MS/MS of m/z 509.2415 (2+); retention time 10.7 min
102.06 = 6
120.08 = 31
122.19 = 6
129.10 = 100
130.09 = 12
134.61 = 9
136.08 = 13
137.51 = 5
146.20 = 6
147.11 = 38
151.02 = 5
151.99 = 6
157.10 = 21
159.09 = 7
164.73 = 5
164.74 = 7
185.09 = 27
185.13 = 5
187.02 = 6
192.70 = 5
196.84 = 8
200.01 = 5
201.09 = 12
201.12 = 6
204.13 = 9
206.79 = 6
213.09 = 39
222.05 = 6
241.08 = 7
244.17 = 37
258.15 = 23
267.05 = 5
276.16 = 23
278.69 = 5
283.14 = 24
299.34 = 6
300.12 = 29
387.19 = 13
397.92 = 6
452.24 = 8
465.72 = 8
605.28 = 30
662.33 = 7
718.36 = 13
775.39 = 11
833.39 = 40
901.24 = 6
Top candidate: SPDLAEEEK
Assignment confidence: 99%
Elemental formula: C42H68N10O19; Calculated monoisotopic mass: 1016.4662 Da; Explained intensity: 54%; Backbone bonds with an ion: 6 of 8; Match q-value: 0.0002; Protein match: M-phase phosphoprotein 8 (Mphosph8, Q3TYA6); Protein positions: 400-408; Taxon: Mus musculus; Neutral mass: 1016.468 Da; Residues whose order the peaks leave open: A5-E7
Labelled peaks: y1 (147.11) | y2 (276.16) | y5 (605.28) | y6 (718.36) | y7 (833.39) | y8 2+ (465.72) | b2 (185.09) | b3 (300.12) | y1-H2O (129.10) | y1-NH3 (130.09) | y2-H2O (258.15) | y3-H2O (387.19) | a2 (157.10) | imm. E (102.06)

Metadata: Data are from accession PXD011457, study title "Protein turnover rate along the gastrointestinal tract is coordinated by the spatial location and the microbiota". The sample was prepared from Mus musculus. Sample details: fraction: SAX fraction pH 3. Digest: trypsin. Frag. method: HCD.